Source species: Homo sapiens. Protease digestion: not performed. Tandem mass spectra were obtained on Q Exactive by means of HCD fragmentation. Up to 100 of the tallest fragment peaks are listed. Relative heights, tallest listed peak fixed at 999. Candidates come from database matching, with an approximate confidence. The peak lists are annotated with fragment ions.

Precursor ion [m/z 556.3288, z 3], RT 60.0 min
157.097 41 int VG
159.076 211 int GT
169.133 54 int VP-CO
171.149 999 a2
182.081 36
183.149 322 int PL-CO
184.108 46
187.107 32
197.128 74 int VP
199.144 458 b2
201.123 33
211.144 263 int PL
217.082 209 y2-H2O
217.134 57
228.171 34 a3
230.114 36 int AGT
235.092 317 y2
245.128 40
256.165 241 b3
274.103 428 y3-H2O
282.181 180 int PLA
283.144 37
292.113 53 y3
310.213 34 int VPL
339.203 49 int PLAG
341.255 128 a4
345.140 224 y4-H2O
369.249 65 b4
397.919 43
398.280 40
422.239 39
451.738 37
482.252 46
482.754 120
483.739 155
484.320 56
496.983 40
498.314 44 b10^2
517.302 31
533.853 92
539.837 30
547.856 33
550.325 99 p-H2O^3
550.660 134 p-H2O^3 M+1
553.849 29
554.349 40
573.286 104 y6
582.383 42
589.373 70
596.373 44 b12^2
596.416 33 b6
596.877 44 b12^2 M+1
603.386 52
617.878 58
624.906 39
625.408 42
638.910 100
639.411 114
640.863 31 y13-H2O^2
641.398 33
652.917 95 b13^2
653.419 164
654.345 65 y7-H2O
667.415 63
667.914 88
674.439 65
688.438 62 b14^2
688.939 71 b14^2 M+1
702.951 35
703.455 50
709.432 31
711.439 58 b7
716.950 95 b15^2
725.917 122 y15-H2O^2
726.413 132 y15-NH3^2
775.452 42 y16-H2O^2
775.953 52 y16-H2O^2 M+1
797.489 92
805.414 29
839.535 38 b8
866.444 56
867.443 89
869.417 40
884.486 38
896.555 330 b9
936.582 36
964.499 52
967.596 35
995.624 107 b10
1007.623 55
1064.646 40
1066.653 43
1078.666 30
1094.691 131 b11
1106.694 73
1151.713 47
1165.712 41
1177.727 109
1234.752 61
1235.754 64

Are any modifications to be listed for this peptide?
No, nothing to report.

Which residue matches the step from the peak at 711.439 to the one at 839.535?
The two peaks differ by 128.096; this matches lysine (K), residue mass 128.095.

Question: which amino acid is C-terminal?
Aspartate (D).

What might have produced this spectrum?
{"VVGIKVDKGVVPLAGTD": "99%"}

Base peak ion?
m/z 171.149 corresponds to a2, i.e. the first 2 residues (VV), charge 1+, minus CO.